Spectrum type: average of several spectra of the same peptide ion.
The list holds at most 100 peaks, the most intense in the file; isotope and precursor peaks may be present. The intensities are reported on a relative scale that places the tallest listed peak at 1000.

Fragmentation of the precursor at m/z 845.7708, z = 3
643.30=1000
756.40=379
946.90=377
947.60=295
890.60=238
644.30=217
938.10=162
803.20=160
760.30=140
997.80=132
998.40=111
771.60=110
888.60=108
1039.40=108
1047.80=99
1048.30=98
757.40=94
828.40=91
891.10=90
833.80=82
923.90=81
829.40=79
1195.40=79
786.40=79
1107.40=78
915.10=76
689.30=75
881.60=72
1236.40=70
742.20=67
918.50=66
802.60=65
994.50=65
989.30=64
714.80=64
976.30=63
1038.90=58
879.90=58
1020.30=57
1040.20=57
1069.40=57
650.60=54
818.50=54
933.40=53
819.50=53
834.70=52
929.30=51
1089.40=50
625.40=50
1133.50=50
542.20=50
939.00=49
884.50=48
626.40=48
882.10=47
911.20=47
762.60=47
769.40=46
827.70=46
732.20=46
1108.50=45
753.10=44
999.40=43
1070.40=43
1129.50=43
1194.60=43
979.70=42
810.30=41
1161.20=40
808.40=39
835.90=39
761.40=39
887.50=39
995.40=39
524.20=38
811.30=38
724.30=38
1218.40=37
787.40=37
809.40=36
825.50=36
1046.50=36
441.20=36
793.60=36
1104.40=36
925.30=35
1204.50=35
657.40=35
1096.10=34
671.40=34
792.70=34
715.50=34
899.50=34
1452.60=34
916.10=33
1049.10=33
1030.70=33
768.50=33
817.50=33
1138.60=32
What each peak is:
y6: 643.30
y7: 756.40
y8: 884.50
y9: 998.40
y10: 1069.40
y14(2+): 771.60
y16(2+): 888.60
y17(2+): 923.90
y18(2+): 997.80
y19(2+): 1047.80
b4: 441.20
b5: 542.20
b6: 689.30
b7: 760.30
b9: 994.50
b10: 1107.40
b11: 1236.40
b16(2+): 890.60
b17(2+): 946.90
b17-H2O(2+): 938.10
y19-NH3(2+) or y19-H2O(2+): 1039.40
y6+i: 644.30
y7+i: 757.40
b7+i: 761.40
y9+i: 999.40
y10+i: 1070.40
b10+i: 1108.50
Assignment: VDLLTFASFLETEANQLPDGNLK (very high)
Modified residues: none
Chemical formula: C114H179N27O38
Monoisotopic mass: 2534.2904 Da
Explained intensity: 50%
Cleavages seen: 12 of 22
Order not fixed by the main ion series: V1-L4, S8-F9, T12-E13, P18-K23

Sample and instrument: This sample is of Rattus norvegicus origin. Fragmentation was carried out by CID. The fragment scans are low resolution (about ±0.5 m/z).